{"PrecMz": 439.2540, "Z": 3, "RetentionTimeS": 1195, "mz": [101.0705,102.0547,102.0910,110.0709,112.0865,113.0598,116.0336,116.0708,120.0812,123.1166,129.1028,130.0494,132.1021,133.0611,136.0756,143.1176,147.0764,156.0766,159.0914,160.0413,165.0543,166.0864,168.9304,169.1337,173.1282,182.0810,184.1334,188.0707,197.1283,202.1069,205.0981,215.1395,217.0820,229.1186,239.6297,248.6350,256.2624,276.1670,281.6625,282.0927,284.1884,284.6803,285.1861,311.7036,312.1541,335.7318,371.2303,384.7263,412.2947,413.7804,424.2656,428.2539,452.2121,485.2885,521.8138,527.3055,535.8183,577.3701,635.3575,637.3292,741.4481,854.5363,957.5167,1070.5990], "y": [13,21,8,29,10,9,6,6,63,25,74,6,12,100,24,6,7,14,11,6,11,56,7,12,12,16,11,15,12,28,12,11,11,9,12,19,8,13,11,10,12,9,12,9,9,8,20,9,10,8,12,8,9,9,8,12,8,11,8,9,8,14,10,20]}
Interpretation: KEIKIEISELN (confident, 99%)
Mods: none | Calculated monoisotopic mass: 1314.7395 Da | Error: +0.5 ppm | Bond coverage: 5 of 10 | Protein: Keratin, type II cytoskeletal 2 epidermal (KRT2, P35908) | Organism: Homo sapiens | Measured neutral mass: 1314.740 Da | Specificity: one end was not made by the enzyme | Order not shown by the fragments: K1-I3, K4-E6, S8-E9
Fragment ions: 133.06 y1 | 371.23 b3 | 741.45 b6 | 854.54 b7 | 1070.60 b9 | 535.82 b9^2+ | 116.03 y1-NH3 | 229.12 y2-NH3 | 527.31 b9-NH3^2+ | 102.05 imm. E

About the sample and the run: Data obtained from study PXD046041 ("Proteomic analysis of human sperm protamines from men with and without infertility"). The sample originates from Homo sapiens. Conditions of this sample: material: sperm; extract: acid-extracted protamines, gel bands of protamine 1 and 2. Protease used: chymotrypsin. What were the spectra measured on? Orbitrap Fusion Lumos.